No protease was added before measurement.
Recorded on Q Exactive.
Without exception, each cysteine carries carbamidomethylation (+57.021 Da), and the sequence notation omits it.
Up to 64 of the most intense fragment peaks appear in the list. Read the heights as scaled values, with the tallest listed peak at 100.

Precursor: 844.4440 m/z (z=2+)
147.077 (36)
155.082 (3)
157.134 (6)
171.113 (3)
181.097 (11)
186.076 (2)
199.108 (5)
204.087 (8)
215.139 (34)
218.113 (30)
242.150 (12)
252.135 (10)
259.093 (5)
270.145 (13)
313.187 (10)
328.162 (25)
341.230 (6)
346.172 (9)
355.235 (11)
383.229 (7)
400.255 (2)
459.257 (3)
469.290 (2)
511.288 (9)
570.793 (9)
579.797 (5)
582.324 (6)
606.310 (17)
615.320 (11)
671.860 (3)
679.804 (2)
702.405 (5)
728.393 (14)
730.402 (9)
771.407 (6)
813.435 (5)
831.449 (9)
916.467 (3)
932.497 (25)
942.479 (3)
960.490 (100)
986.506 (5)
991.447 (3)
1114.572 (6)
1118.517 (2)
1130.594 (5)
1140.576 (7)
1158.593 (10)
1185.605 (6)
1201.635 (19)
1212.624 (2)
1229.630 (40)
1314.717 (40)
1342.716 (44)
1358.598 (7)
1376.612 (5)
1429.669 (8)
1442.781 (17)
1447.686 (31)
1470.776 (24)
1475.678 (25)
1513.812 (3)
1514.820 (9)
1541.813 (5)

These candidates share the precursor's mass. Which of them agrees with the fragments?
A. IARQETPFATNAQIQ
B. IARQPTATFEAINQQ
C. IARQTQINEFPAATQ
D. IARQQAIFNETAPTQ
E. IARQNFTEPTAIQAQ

Answer: E
Counting the matched b and y ions gives 8 for A, 5 for B, 6 for C, 5 for D and 19 for E.

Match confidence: 99%
Identified fragments:
- 147.077: y1
- 157.134: a2
- 171.113: int. PT-CO
- 181.097: int. PT-H2O
- 199.108: int. PT
- 218.113: y2
- 242.150: int. IQ
- 252.135: int. PTA-H2O
- 270.145: int. PTA
- 313.187: int. AIQ
- 328.162: y3-H2O
- 341.230: b3
- 346.172: y3
- 383.229: int. PTAI
- 459.257: y4
- 469.290: b4
- 511.288: int. PTAIQ
- 570.793: b10-H2O^2
- 579.797: b10^2
- 582.324: int. PTAIQA
- 606.310: b11-H2O^2
- 615.320: b11^2
- 671.860: b12^2
- 702.405: a6
- 728.393: y7
- 730.402: b6
- 771.407: b14^2
- 813.435: b7-H2O
- 831.449: b7
- 932.497: a8
- 942.479: b8-H2O
- 960.490: b8
- 1130.594: a10
- 1140.576: b10-H2O
- 1158.593: b10
- 1201.635: a11
- 1229.630: b11
- 1314.717: a12
- 1342.716: b12
- 1442.781: a13
- 1470.776: b13
- 1513.812: a14
- 1541.813: b14